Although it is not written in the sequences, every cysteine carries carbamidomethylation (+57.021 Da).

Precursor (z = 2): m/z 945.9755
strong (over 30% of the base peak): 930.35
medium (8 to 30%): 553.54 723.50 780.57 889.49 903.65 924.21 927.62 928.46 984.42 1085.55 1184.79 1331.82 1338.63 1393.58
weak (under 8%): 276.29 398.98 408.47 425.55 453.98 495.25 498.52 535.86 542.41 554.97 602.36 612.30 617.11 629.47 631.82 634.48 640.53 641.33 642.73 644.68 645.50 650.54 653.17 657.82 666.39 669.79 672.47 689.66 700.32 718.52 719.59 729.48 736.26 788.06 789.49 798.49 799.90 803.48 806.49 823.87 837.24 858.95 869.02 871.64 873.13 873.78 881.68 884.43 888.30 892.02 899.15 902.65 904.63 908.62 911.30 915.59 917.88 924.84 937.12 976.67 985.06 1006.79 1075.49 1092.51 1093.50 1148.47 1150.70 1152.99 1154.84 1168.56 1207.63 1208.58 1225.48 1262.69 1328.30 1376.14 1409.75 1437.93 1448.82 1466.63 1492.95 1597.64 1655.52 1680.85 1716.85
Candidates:
- SSEGAQFVTGFGGIGAMLR(+6) - almost certain
Modifications: a heavy SILAC label on R19; Formula: C76[13C]6H129N23O26S; Calculated mass: 1889.9401 Da; Cleavages seen: 13 of 18; Neutral mass: 1889.936 Da
Peaks accounted for: 542.41 = b6-18, 553.54 = y5, 723.50 = y7, 780.57 = y8, 789.49 = b8-17, 806.49 = b8, 889.49 = b9-18, 902.65 = y18^2+, 927.62 = y9, 984.42 = y10, 1085.55 = y11, 1168.56 = b12, 1184.79 = y12, 1207.63 = b13-18, 1225.48 = b13, 1331.82 = y13, 1338.63 = b14, 1448.82 = b16-18, 1466.63 = b16, 1597.64 = b17, 1716.85 = y17

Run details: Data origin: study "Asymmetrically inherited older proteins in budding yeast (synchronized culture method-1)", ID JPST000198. The sample material stems from Saccharomyces cerevisiae. The peptides come from proteins digested with trypsin. Note that the instrument was LTQ Orbitrap. Fragment m/z values are accurate only to about 0.5.